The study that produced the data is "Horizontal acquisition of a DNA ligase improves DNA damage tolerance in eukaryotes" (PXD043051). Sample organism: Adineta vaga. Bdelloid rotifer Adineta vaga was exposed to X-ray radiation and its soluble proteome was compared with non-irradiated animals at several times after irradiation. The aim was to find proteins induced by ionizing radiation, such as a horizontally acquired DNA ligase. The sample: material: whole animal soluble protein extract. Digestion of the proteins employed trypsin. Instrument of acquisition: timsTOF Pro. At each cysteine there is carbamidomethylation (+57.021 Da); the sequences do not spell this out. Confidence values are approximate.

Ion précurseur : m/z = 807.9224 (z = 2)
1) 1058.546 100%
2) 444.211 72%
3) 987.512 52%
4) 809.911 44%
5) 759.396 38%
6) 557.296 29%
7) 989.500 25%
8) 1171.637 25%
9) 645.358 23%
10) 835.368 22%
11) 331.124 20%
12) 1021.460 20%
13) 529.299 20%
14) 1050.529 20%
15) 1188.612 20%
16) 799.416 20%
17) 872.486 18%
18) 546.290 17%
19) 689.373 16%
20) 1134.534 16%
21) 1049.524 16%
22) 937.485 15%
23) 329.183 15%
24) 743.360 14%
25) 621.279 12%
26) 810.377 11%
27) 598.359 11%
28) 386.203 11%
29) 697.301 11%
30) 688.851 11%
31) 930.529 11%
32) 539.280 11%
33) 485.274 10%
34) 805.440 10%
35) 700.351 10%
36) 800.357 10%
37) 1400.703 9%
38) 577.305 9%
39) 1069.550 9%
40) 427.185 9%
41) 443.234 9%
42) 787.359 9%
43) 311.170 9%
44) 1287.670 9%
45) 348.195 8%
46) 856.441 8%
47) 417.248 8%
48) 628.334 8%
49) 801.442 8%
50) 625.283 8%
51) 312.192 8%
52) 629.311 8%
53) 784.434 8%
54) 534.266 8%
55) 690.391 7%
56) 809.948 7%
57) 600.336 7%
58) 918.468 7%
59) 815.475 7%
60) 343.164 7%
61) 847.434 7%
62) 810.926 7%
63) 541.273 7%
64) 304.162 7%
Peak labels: y2 at 304.162; y3 at 417.248; y4 at 546.290; y5 at 645.358; y6 at 759.396; y7 at 872.486; y8 at 987.512; y9 at 1058.546; y10 at 1171.637; y12 at 1400.703; b3 at 329.183; b4 at 444.211; b5 at 557.296; b6 at 628.334; b7 at 743.360; b8 at 856.441; b10 at 1069.550; b3-H2O at 311.170; b4-NH3 at 427.185; b5-H2O at 539.280; a5 at 529.299; a6 at 600.336; parent-NH3++ at 799.416; int. TND at 331.124; int. NDI at 343.164
Match: LTNDIADLNVELER 0.99
Modifications: none; Elemental formula: C68H115N19O26; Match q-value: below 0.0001; Precursor neutral mass: 1613.830 Da